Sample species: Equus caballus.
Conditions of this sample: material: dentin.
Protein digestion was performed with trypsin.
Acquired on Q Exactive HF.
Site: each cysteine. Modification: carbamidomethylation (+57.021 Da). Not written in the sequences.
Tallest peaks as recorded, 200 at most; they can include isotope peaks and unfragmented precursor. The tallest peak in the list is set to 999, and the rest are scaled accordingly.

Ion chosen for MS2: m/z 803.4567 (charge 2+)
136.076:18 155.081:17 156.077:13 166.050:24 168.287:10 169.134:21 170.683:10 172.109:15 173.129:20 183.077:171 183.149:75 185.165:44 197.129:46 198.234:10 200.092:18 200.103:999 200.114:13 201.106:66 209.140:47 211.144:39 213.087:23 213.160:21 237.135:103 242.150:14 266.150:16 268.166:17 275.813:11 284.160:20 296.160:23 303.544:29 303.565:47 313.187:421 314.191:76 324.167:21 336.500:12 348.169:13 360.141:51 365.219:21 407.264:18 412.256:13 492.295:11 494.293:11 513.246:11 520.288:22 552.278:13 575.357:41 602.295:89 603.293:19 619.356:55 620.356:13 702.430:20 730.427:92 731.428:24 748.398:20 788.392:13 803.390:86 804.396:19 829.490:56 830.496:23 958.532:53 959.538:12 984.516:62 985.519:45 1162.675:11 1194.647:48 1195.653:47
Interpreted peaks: 602.295 (y5); 788.392 (y7 +SV); 984.516 (y9 +PV); 1194.647 (y11 +PL); 200.103 (b2 +AQ); 313.187 (b3 +L); 412.256 (b4 +V); 183.077 (b2-NH3); 296.160 (b3-NH3); 172.109 (a2); 169.134 (internal VP-CO); 183.149 (internal PL-CO); 185.165 (internal LV-CO); 197.129 (internal VP); 209.140 (internal VH-CO); 211.144 (internal PL); 213.160 (internal LV); 237.135 (internal VH); 242.150 (internal QL); 266.150 (internal PVS-H2O); 284.160 (internal PVS); 324.167 (internal SVH); 407.264 (internal VPLP); 513.246 (internal HVEF); 520.288 (internal PVSVH); 619.356 (internal PVSVHV); 201.106 (b2 isotope); 314.191 (b3 isotope); 603.293 (y5 isotope); 620.356 (internal PVSVHV isotope); 985.519 (y9 isotope); 1195.653 (y11 isotope)
Likeliest peptide: AQLVPLPVSVHVEFA 70%
Neutral mass: 1604.899 Da